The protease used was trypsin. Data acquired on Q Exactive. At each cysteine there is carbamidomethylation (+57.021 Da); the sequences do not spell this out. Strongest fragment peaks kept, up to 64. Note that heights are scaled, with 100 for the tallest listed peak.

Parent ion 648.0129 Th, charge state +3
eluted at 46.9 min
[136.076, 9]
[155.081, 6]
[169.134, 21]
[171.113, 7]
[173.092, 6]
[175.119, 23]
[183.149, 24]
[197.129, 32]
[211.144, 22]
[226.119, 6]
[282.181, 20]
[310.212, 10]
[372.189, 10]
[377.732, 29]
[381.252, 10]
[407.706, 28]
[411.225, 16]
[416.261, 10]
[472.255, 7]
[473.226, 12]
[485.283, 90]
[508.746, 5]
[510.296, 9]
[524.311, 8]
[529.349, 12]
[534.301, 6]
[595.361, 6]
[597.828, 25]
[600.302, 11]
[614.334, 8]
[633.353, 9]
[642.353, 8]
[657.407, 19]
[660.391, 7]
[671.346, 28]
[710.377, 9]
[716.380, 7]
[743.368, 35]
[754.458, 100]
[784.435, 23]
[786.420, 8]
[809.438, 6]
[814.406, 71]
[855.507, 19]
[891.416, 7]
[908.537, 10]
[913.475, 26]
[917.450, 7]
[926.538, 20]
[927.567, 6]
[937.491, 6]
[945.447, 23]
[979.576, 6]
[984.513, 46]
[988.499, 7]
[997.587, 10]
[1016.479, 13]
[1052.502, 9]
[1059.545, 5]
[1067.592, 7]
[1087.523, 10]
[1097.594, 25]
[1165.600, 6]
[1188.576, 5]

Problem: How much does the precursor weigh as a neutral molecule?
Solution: The value is 1941.017 Da, the product of (m/z − 1.00728) and 3.

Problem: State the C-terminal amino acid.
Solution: Arginine [R].

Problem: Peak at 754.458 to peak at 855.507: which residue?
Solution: The gap amounts to 101.049; the matching residue is threonine (T) at residue mass 101.048.

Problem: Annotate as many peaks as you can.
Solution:
y1	175.119
y3	416.261
y4	529.349
y6	657.407
y7	754.458
y7²⁺	377.732
y8	855.507
y9	926.538
y10	997.587
b4	472.255
b6	614.334
b7	743.368
b7²⁺	372.189
b8	814.406
b8²⁺	407.706
b9	945.447
b9²⁺	473.226
b10	1016.479
b10²⁺	508.746
b11	1087.523
b12	1188.576
y9-H2O	908.537
y10-H2O	979.576
a9	917.450
int. PG	155.081
int. AT	173.092
int. PGA	226.119

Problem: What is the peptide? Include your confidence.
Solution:
  RLSDAAEAMAATPGALQLR [99%]
Likely also present: VPLAELADPVNR, charge 2, m/z 647.36; its peaks: b2 197.129, b3 310.212, b4 381.252, y4 485.283, b5 510.296, y6 671.346, y7 784.435, b8 809.438, y8 913.475, y9 984.513, y10 1097.594